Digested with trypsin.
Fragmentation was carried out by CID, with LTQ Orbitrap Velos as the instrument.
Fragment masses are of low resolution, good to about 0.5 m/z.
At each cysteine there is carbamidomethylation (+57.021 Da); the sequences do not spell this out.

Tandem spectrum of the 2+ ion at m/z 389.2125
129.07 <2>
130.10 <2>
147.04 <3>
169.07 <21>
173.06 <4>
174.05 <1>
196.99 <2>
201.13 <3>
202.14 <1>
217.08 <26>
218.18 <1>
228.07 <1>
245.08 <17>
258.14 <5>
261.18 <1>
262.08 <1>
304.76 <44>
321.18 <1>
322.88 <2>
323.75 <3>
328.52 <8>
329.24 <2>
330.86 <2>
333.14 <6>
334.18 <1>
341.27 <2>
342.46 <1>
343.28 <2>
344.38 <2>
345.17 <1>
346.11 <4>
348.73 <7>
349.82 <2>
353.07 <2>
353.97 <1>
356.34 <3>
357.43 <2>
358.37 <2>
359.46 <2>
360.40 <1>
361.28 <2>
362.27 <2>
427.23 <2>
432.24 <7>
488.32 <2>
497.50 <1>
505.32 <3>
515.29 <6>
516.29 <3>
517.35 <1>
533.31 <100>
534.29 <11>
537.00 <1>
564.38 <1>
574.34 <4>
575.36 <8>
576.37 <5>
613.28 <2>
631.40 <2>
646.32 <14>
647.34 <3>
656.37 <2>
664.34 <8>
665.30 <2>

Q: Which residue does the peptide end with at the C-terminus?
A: Lysine (K)

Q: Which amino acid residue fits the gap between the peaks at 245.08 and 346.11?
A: Between the peaks lies a gap of 101.03, matching threonine (T), for which the residue mass is 101.05.

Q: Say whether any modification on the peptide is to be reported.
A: The answer is no.

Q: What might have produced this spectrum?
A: LMTVADK
Confidence: 0.99
Lower-ranked matches: -

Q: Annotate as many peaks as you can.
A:
y1 +K 147.04
y3 +AD 333.14
y4 +V 432.24
y5 +T 533.31
y6 +M 664.34
b2 +LM 245.08
b3 +T 346.11
y5-H2O 515.29
y6-H2O 646.32
b4-H2O 427.23
b6-H2O 613.28
a2 217.08
y5 iso1 534.29
y6 iso1 665.30

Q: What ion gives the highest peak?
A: The signal at m/z 533.31 is annotated y5: the last 5 residues (TVADK), charge 1+.

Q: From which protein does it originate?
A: Uncharacterized protein (mhp018, Q602D2, Mesomycoplasma hyopneumoniae), residues 133 to 139.